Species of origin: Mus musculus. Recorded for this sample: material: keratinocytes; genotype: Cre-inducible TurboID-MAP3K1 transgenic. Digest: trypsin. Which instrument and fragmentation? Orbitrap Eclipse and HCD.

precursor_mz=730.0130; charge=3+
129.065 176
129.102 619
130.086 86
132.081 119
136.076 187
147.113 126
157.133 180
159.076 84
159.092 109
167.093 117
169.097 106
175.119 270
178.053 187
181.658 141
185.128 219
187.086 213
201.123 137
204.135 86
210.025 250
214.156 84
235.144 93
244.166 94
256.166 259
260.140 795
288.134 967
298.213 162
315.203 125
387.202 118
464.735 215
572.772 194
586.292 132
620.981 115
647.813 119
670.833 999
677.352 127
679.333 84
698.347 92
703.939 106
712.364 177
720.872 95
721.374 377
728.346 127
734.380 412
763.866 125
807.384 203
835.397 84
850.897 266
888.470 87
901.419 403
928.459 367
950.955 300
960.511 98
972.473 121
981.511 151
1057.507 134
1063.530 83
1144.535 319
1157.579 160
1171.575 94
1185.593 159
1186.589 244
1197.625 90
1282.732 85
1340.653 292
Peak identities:
175.119 y1 +R
677.352 y7
734.380 y8 +G
928.459 y9 +H[Carbamidomethyl]
464.735 y9(2+)
1057.507 y10 +E
1144.535 y11 +S
572.772 y11(2+)
1340.653 y13 +PV
670.833 y13(2+)
728.346 y14(2+) +D
763.866 y15(2+) +A
807.384 y16(2+) +S
850.897 y17(2+) +S
901.419 y18(2+) +T
950.955 y19(2+) +V
288.134 b2 +TW
387.202 b3 +V
260.140 a2
159.076 internal SA
201.123 internal VT
159.092 immonium W
Top candidate: TWVTSSADPVSEH[Carbamidomethyl]GGSTSAVR
Confidence in the match: 0.75
Other contenders: anything else (confidence 0.25)
Measured neutral mass: 2187.017 Da